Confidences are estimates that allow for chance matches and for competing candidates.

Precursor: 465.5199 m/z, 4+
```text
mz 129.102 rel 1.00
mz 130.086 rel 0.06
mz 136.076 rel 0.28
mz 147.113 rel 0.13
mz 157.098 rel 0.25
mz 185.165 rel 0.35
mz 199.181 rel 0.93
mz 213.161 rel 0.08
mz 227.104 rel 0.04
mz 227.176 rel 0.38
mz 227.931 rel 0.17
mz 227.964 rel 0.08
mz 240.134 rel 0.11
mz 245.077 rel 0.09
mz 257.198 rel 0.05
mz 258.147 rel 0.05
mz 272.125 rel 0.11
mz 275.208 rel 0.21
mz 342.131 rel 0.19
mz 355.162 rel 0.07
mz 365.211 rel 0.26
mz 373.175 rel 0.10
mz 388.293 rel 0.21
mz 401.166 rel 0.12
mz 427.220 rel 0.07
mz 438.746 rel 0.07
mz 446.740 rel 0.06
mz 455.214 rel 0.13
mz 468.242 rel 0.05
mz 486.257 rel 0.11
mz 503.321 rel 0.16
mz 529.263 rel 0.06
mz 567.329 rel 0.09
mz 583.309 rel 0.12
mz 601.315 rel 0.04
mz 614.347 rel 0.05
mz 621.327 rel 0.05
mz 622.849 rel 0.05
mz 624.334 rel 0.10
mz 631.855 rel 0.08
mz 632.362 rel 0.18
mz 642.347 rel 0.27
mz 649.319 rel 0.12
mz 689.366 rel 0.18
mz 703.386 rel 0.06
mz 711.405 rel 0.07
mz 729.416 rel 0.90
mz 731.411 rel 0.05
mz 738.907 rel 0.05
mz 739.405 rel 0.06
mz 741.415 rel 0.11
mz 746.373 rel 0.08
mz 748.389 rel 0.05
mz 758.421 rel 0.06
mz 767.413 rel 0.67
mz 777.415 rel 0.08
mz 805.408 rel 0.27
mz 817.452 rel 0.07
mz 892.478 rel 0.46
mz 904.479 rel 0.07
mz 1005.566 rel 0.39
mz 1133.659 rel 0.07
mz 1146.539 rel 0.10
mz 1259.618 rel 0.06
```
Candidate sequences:
#1 LLVGVDEKLYPEDIKK (0.99)
Mods: none | Precursor error: +2.9 ppm | Explained intensity: 80% | Cleavages seen: 14 of 15 | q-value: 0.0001 | Residues whose order the peaks leave open: none
Annotation: 129.102 is y1-H2O, 199.181 is a2, 729.416 is y6, 767.413 is y13^2+, 892.478 is y7, 1005.566 is y8, 227.176 is b2, 185.165 is int(LV-CO), 136.076 is Y immonium, 365.211 is y6^2+, 157.098 is int(VG), 275.208 is y2, 388.293 is y3, 342.131 is int(PED), 689.366 is y11^2+, 632.362 is y5, 503.321 is y4, 147.113 is y1, 455.214 is int(PEDI), 583.309 is int(PEDIK), 401.166 is int(GVDE), 486.257 is int(DEKL), 272.125 is int(GVD), 240.134 is int(EK-H2O), 373.175 is int(DEK), 245.077 is int(DE), 567.329 is y9^2+, 213.161 is int(LV), 631.855 is y10^2+, 1133.659 is y9, 711.405 is y6-H2O, 355.162 is int(DEK-H2O), 739.405 is y12^2+ isotope, 446.740 is y7^2+, 130.086 is y1-NH3, 738.907 is y12^2+, 257.198 is y2-H2O, 258.147 is int(EK), 622.849 is y10-H2O^2+, 227.104 is int(PE)

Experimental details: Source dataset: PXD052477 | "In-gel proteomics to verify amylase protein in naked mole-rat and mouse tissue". Organisms in this study: Mus musculus and Heterocephalus glaber. The sample: extract: in-gel tryptic digest. The digest was prepared with trypsin. Fragmentation: HCD; instrument: Orbitrap Exploris 480.